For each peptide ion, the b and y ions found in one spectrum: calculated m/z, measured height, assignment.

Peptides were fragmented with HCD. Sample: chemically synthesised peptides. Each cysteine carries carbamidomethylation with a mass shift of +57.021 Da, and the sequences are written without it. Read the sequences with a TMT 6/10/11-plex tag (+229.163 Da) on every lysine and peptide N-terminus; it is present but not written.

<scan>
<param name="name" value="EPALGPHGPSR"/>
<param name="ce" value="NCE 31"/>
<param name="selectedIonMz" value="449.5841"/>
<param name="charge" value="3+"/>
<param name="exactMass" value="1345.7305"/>
<peak_mz>175.119 277.146 325.672 354.183 359.213 410.725 416.225 446.243 456.266 466.264 494.770 527.303 553.284 586.817 640.387 650.337 697.408 707.358 820.442 891.480 988.541</peak_mz>
<i>11.0 38.0 32.0 36.0 54.0 11.0 100.0 2.0 11.0 21.0 38.0 89.0 49.0 4.0 34.0 23.0 92.0 36.0 6.0 2.0 4.0</i>
<annotation>"y1" "y5^2+" "y6^2+" "y7^2+" "b1" "y8^2+" "y4" "y9^2+" "b2" "b7^2+" "y10^2+" "b3" "y5" "b10^2+" "b4" "y6" "b5" "y7" "y8" "y9" "b8"</annotation>
</scan>

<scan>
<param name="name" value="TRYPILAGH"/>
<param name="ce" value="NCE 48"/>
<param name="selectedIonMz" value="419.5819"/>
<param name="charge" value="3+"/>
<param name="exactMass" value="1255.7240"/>
<peak_mz>156.077 213.098 244.163 284.135 325.695 331.218 374.221 397.219 430.763 487.319 650.382 747.435 860.519</peak_mz>
<i>100.0 22.0 30.0 8.0 6.0 11.0 16.0 3.0 7.0 8.0 2.0 4.0 6.0</i>
<annotation>"y1" "y2" "b2^2+" "y3" "b3^2+" "b1" "b4^2+" "y4" "b5^2+" "b2" "b3" "b4" "b5"</annotation>
</scan>

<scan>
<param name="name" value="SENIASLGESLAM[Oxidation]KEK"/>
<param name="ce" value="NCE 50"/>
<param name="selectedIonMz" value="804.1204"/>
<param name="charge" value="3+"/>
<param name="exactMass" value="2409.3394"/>
<peak_mz>317.202 376.276 431.792 446.245 505.318 560.288 673.372 744.409 831.441 862.576 944.525 1001.547 1130.589 1217.621</peak_mz>
<i>29.0 39.0 2.0 47.0 12.0 100.0 38.0 30.0 19.0 3.0 4.0 5.0 2.0 1.0</i>
<annotation>"b1" "y1" "y3^2+" "b2" "y2" "b3" "b4" "b5" "b6" "y3" "b7" "b8" "b9" "b10"</annotation>
</scan>

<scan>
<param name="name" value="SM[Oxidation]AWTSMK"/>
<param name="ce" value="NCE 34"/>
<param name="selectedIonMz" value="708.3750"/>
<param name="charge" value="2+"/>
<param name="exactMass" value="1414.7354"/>
<peak_mz>317.202 376.276 507.316 594.348 695.396 881.475 952.512</peak_mz>
<i>75.0 75.0 25.0 75.0 100.0 50.0 25.0</i>
<annotation>"b1" "y1" "y2" "y3" "y4" "y5" "y6"</annotation>
</scan>

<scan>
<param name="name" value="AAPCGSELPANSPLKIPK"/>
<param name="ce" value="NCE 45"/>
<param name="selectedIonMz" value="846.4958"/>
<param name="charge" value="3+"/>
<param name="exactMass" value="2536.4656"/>
<peak_mz>301.207 372.244 376.276 469.297 472.339 473.328 577.407 586.413 620.923 629.328 686.349 761.990 773.381 902.424 943.670 1015.508 1153.807 1183.598 1297.641</peak_mz>
<i>92.0 80.0 28.0 3.0 6.0 100.0 5.0 10.0 1.0 10.0 13.0 2.0 16.0 40.0 2.0 13.0 2.0 1.0 1.0</i>
<annotation>"b1" "b2" "y1" "b3" "y4^2+" "y2" "y6^2+" "y3" "y7^2+" "b4" "b5" "y10^2+" "b6" "b7" "y4" "b8" "y6" "b10" "b11"</annotation>
</scan>

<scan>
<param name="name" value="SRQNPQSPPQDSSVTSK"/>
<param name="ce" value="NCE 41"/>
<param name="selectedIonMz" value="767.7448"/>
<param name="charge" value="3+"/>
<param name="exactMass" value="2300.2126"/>
<peak_mz>237.155 301.185 317.202 358.206 376.276 406.732 463.308 470.762 473.303 514.278 540.790 562.804 564.355 589.317 601.362 611.331 637.843 663.424 675.360 681.359 715.405 732.873 750.456 776.389 812.458 819.905 837.488 869.440 940.516 952.515 1027.548 1080.573 1177.626 1274.679 1464.739</peak_mz>
<i>6.0 5.0 4.0 31.0 41.0 17.0 59.0 65.0 15.0 39.0 2.0 24.0 100.0 13.0 8.0 3.0 37.0 28.0 9.0 4.0 28.0 31.0 22.0 6.0 8.0 4.0 45.0 2.0 18.0 27.0 27.0 8.0 22.0 7.0 3.0</i>
<annotation>"b2^2+" "b3^2+" "b1" "b4^2+" "y1" "b5^2+" "y2" "b6^2+" "b2" "b7^2+" "y8^2+" "b8^2+" "y3" "y9^2+" "b3" "b9^2+" "y10^2+" "y4" "b10^2+" "y11^2+" "b4" "b11^2+" "y5" "b12^2+" "b5" "b13^2+" "y6" "b14^2+" "b6" "y7" "b7" "y8" "y9" "y10" "b11"</annotation>
</scan>